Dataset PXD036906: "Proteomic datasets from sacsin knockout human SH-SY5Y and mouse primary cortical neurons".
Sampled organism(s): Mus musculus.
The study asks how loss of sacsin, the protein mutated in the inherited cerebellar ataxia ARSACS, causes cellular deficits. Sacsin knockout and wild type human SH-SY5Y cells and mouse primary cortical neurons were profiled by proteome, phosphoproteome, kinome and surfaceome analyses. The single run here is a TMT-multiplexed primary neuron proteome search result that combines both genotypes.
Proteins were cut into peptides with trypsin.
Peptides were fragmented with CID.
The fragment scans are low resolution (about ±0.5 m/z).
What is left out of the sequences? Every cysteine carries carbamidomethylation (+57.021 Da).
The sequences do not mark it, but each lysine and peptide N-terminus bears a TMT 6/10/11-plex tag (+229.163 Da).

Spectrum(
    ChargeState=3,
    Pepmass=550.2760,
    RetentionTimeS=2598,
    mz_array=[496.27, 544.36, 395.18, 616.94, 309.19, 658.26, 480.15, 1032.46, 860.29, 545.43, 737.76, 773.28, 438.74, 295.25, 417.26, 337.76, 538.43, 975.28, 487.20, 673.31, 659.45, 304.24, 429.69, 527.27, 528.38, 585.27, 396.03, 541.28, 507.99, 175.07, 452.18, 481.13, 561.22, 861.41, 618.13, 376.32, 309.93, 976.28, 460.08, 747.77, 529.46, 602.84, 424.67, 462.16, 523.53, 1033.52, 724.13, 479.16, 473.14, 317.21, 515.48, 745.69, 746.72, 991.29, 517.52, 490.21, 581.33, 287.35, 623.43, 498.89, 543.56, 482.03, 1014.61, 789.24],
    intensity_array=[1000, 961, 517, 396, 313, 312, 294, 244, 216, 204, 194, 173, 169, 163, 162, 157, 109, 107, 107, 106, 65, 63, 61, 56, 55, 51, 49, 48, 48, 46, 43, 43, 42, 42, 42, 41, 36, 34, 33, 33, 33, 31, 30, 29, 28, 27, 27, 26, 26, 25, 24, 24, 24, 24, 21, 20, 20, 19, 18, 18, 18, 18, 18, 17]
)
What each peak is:
- 175.07: y1 +R
- 304.24: y2 +E
- 417.26: y3 +L
- 658.26: y5 +LQ
- 773.28: y6 +D
- 860.29: y7 +S
- 975.28: y8 +D
- 1032.46: y9 +G
- 585.27: y10^2+ +H
- 317.21: b1 +S
- 480.15: b2 +Y
- 309.19: b3^2+ +H
- 337.76: b4^2+ +G
- 789.24: b5 +D
- 395.18: b5^2+
- 438.74: b6^2+ +S
- 991.29: b7 +D
- 496.27: b7^2+
- 616.94: b9^2+ +LQ
- 673.31: b10^2+ +L
- 737.76: b11^2+ +E
- 527.27: y4-18
- 462.16: b2-18
- 487.20: b7-18^2+
- 452.18: a2
- 544.36: precursor-18^3+
- 481.13: b2 iso1
- 659.45: y5 iso1
- 861.41: y7 iso1
- 976.28: y8 iso1
- 1033.52: y9 iso1
Leading candidate: SYHGDSDLQLER - 99%
Elemental formula: C67[13C]4H110N19[15N]O25; Error: +0.4 ppm; Share of listed intensity explained: 81%; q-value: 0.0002